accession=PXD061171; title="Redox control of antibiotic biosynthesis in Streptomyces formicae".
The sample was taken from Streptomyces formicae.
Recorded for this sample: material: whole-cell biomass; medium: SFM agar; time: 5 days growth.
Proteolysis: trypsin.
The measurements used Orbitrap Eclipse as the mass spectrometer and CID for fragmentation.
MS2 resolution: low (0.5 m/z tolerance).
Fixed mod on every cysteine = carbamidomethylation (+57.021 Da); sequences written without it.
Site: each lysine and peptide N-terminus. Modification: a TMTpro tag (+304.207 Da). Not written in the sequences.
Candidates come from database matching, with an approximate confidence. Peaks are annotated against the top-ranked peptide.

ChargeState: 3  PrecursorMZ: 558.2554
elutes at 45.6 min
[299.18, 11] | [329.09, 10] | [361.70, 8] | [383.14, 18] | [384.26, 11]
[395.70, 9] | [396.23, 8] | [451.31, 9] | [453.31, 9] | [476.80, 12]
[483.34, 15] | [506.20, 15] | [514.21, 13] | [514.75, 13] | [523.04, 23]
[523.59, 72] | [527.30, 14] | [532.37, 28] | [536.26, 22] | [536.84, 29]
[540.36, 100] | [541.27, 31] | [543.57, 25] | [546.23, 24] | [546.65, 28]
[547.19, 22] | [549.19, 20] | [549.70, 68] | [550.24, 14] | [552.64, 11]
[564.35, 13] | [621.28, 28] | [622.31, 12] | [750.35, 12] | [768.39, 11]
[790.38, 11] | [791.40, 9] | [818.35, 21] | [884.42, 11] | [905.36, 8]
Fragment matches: b4+ 621.28 | y4+ 546.23 | a3+ 536.26 | y3+ 383.14 | b3+ or b8++ 564.35 | b4+ M+1 622.31 | y6+ 790.38 | b5+ 768.39 | y6++ 395.70 | y7++ 453.31 | y7+ 905.36
Proposed sequence: SGDGFDDEYAHR
Confidence: high, 99%
Theoretical neutral mass: 1671.7450 Da
Share of listed intensity explained: 20%
Protein match: Beta-lactamase-related domain-containing protein (KY5_5819, A0A291QH41)
Residues: 159-170
Species: Streptomyces formicae
Residues the ladder does not order: S1-G4, D7-E8, A10-R12